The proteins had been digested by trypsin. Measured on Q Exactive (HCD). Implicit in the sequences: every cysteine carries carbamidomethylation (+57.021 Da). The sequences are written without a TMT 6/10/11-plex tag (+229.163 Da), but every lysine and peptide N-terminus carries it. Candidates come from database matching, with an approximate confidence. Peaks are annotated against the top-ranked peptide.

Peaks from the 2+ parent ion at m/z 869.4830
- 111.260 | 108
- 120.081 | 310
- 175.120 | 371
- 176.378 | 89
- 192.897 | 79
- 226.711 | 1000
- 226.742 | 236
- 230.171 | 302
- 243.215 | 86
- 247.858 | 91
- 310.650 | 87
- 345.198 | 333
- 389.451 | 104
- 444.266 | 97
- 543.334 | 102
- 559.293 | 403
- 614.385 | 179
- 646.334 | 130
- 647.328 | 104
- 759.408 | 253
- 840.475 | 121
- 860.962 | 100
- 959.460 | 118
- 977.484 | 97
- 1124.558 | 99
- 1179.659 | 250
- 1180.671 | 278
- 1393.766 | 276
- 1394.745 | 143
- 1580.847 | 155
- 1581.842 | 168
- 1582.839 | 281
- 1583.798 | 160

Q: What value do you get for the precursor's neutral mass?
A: 1736.951 Da, i.e. (m/z − 1.00728) × 2.

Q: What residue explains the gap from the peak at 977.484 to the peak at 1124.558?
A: Difference 147.074, in line with phenylalanine (F) (residue mass 147.068).

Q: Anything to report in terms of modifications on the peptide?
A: Negative.

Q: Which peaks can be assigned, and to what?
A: 120.08 imm(F) | 175.12 y1 | 230.17 whole tag | 345.20 b1 | 444.27 b2 | 559.29 b3 | 646.33 b4 | 647.33 b4 isotope | 759.41 b5 | 860.96 precursor-NH3^2 | 959.46 b7-H2O | 977.48 b7 | 1124.56 b8 | 1179.66 y10 | 1180.67 y10 isotope | 1393.77 y12

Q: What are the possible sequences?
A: DVDSLMSFVNLLR
How sure: 0.99